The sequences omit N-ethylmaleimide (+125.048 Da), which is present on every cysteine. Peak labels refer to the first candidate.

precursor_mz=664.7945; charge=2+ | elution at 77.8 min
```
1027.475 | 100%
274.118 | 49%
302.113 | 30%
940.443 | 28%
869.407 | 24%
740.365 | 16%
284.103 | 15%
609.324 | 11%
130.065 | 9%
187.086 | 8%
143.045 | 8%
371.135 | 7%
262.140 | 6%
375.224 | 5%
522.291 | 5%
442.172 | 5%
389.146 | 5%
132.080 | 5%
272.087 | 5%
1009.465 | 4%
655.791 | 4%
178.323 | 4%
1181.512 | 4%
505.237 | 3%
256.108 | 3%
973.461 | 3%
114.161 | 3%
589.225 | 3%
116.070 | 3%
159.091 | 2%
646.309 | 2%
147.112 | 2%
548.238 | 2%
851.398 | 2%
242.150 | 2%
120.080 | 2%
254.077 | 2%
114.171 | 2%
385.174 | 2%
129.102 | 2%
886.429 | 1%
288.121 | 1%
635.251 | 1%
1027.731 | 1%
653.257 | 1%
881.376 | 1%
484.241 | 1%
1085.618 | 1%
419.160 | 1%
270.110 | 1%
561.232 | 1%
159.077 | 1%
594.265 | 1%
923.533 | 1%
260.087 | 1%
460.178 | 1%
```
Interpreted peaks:
147.112,y1 +K
262.140,y2 +D
375.224,y3 +L
522.291,y4 +F
609.324,y5 +S
740.365,y6 +M
869.407,y7 +E
940.443,y8 +A
1027.475,y9 +S
302.113,b2 +DW
389.146,b3 +S
460.178,b4 +A
589.225,b5 +E
129.102,y1-18
851.398,y7-18
1009.465,y9-18
505.237,y9-18(2+)
284.103,b2-18
371.135,b3-18
442.172,b4-18
274.118,a2
561.232,a5
655.791,precursor-18(2+)
159.077,internal-SA
270.110,internal-SAE-18
288.121,internal-SAE
419.160,internal-SAEM
120.080,imm F
159.091,imm W
Assignment: DWSAEMSFLDK
Confidence: 99%
Other contenders: none close
PTMs: none | Elemental formula: C59H85N13O20S | Error: -0.8 ppm | Intensity explained: 81% | Bond coverage: 9 of 10 | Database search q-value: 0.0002

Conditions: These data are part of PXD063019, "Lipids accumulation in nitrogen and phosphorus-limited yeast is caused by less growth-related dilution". Species listed for the study: Yarrowia lipolytica and Rhodotorula toruloides. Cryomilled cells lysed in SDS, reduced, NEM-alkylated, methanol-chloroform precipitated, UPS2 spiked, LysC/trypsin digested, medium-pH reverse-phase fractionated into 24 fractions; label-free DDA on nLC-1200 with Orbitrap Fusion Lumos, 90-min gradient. Sample conditions: strain: IFO0880; material: cells; method: label-free data-dependent acquisition, Orbitrap Fusion Lumos. The proteins underwent trypsin digestion. Fragmented using HCD.